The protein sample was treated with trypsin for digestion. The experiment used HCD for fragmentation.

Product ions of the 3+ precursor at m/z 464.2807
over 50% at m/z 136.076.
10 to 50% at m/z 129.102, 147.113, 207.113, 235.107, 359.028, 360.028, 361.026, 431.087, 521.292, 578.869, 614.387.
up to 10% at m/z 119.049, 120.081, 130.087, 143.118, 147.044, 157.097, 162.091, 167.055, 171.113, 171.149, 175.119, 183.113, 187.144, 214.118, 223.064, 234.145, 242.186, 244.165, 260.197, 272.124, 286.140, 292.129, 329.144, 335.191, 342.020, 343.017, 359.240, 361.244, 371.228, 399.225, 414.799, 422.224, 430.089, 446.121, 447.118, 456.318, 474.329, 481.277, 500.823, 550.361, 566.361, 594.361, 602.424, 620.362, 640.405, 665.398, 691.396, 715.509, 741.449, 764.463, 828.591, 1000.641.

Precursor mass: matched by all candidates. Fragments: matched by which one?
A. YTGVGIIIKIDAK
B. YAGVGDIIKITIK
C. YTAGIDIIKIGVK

Best fit: B
Series b and y, matched ions: 2 for A, 15 for B and 2 for C.

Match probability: 0.99
Annotation: 136.076 (immonium Y), 129.102 (y1-H2O), 207.113 (a2), 578.869 (y11 2+), 614.387 (y12 2+), 147.113 (y1), 235.107 (b2), 500.823 (y9 2+), 130.087 (y1-NH3), 1000.641 (y9), 157.097 (internal-GV), 715.509 (y6), 602.424 (y5), 286.140 (internal-GDI), 361.244 (y3), 474.329 (y4), 828.591 (y7), 329.144 (internal-GVGD), 550.361 (y10 2+), 260.197 (y2), 292.129 (b3), 272.124 (internal-VGD), 456.318 (y4-H2O), 242.186 (y2-H2O), 399.225 (internal-GDII), 414.799 (y7 2+), 214.118 (internal-GVG)